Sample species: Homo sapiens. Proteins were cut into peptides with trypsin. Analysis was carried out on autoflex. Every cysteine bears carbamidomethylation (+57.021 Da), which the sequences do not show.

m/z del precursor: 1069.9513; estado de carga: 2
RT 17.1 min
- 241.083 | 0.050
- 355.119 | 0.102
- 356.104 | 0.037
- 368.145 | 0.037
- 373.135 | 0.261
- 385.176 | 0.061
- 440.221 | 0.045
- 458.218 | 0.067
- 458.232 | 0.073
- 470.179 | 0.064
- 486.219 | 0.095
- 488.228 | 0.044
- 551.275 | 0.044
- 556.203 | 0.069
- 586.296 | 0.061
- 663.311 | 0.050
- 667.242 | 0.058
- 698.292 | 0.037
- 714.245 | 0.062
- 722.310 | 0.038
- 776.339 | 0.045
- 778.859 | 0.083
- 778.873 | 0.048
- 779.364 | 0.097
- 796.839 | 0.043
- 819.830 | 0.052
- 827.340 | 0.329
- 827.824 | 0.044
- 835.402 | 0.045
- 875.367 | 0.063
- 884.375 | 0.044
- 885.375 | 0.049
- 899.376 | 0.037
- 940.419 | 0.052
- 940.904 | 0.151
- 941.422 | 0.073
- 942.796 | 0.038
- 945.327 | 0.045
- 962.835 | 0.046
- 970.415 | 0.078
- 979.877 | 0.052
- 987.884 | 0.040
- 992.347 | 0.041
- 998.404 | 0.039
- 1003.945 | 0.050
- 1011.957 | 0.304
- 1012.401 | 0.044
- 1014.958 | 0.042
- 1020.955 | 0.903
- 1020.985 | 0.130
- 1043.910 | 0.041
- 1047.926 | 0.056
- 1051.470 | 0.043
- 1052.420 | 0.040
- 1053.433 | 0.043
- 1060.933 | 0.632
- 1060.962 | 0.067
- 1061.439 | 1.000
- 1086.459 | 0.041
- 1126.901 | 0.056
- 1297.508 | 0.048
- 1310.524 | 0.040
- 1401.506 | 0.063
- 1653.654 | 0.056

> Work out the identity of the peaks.
y4 556.203
y7 940.419
y13 1653.654
y15(2+) 940.904
b3 373.135
b4 486.219
b6 698.292
b7 827.340
y4-H3PO4 458.232
y5-H3PO4 586.296
y5-NH3 667.242
y8-H2O 1051.470
y14-NH3(2+) 875.367
b2-H2O 241.083
b3-H2O 355.119
b3-NH3 356.104
b9-H2O 1052.420
b16-H2O(2+) 987.884
precursor-H3PO4(2+) 1020.955
precursor-H2O(2+) 1060.933
precursor-NH3(2+) 1061.439

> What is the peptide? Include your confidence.
EENLPDENEEQKQS[+79.9663]NQK, high

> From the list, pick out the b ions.
b3, b4, b6 and b7.

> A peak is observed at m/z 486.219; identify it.
The peak at m/z 486.219 comes from b4, that is, the first 4 residues (EENL), charge 1+.